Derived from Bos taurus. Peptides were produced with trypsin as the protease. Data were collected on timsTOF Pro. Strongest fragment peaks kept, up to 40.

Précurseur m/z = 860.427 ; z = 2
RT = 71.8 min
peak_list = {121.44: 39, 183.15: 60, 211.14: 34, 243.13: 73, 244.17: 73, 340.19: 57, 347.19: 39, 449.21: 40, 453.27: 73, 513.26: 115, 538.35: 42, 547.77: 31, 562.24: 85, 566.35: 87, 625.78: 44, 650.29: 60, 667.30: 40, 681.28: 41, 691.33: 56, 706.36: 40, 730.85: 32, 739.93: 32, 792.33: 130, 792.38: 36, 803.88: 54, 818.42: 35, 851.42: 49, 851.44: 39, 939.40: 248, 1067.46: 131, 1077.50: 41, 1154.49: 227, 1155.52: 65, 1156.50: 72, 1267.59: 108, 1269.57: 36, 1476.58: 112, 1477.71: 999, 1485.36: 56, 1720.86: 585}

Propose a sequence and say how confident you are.
LEPLLSQFTEEEER - almost certain, 99%

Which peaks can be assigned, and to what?
183.15 -> int. PL-CO, 211.14 -> int. PL, 243.13 -> b2, 340.19 -> b3, 453.27 -> b4, 562.24 -> y4, 566.35 -> b5, 625.78 -> y10-NH3^2+, 730.85 -> y12-NH3^2+, 792.33 -> y6, 803.88 -> y13^2+, 851.42 -> p-H2O^2+, 939.40 -> y7, 1067.46 -> y8, 1154.49 -> y9, 1477.71 -> y12

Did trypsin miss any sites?
None were missed.

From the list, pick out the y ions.
y4, y6, y7, y8, y9, y12 and y13.

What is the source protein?
Proline dehydrogenase 1, mitochondrial (PRODH, Q148G5), residues 341 to 354.

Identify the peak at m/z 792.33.
Assignment for m/z 792.33: y6, i.e. the last 6 residues (TEEEER), charge 1+.